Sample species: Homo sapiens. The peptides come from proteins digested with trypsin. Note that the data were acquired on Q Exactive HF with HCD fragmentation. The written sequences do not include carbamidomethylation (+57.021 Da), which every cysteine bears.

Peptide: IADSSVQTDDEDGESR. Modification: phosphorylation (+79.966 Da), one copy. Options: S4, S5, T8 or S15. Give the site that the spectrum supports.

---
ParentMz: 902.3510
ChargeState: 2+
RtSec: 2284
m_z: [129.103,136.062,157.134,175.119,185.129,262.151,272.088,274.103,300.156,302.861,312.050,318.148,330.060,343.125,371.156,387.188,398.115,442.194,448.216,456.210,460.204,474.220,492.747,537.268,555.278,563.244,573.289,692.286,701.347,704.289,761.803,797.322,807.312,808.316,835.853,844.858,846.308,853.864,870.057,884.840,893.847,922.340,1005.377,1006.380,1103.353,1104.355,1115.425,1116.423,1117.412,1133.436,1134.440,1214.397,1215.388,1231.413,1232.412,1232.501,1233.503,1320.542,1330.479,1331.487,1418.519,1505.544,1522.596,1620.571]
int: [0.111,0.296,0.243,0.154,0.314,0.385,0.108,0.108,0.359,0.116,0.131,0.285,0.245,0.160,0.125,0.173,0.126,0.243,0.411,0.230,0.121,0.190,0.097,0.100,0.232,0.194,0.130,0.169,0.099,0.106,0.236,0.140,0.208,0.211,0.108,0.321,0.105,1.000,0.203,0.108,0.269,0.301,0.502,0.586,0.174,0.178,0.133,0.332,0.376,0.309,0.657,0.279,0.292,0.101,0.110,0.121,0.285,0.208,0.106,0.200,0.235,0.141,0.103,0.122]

The ions b5 at 474.220, b6 at 573.289 and y9 at 1103.353 fit T8 and not S5. Localization to T8 is in line with b4 at 387.188, b5 at 474.220 and y9 at 1103.353; localization to S4 is not. Judged by y2 at 262.151, y4 at 448.216 and y8 at 922.340, the fit is to T8 and not to S15. The position is T8, as in IADSSVQT[Phospho]DDEDGESR.

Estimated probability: 99%
Annotated peaks: 175.12 is y1; 262.15 is y2; 448.22 is y4; 563.24 is y5; 692.29 is y6; 807.31 is y7; 922.34 is y8; 1103.35 is y9; 1231.41 is y10; 1330.48 is y11; 185.13 is b2; 300.16 is b3; 387.19 is b4; 474.22 is b5; 573.29 is b6; 701.35 is b7; 1005.38 is y9-H3PO4; 1133.44 is y10-H3PO4; 1214.40 is y10-NH3; 1232.50 is y11-H3PO4; 456.21 is b5-H2O; 555.28 is b6-H2O; 157.13 is a2; 274.10 is internal ADS; 808.32 is y7 iso1; 1006.38 is y9-H3PO4 iso1; 1104.36 is y9 iso1; 1232.41 is y10 iso1